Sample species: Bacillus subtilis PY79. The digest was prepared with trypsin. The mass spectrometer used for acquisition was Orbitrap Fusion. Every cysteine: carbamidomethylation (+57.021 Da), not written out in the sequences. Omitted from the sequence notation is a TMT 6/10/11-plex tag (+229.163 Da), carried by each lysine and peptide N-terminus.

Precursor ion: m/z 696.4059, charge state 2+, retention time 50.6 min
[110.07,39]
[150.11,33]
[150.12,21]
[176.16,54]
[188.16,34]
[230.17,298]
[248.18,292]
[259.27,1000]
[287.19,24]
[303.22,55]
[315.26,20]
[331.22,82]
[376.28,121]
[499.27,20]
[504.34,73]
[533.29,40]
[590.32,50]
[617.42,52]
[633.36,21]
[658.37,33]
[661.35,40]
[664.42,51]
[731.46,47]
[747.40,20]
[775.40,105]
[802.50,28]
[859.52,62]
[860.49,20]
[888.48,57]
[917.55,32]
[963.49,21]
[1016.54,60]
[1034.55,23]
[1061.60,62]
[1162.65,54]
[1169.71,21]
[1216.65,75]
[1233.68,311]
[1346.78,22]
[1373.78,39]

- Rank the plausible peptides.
  TW(+15.99)GANLQK (confidence 0.90)

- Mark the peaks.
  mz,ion
230.17,intact tag
303.22,a1
331.22,b1
376.28,y1
504.34,y2
533.29,b2
590.32,b3
617.42,y3
633.36,a4
661.35,b4
731.46,y4
747.40,a5
775.40,b5
802.50,y5
859.52,y6
888.48,b6
1016.54,b7
1061.60,y7

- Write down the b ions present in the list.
  b1, b2, b3, b4, b5, b6 and b7.

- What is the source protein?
  Large ribosomal subunit protein bL28 (rpmB, P37807), residues 28 to 35.

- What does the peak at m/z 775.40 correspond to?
  The annotation at m/z 775.40 is b5, which stands for the first 5 residues (TWGAN), charge 1+.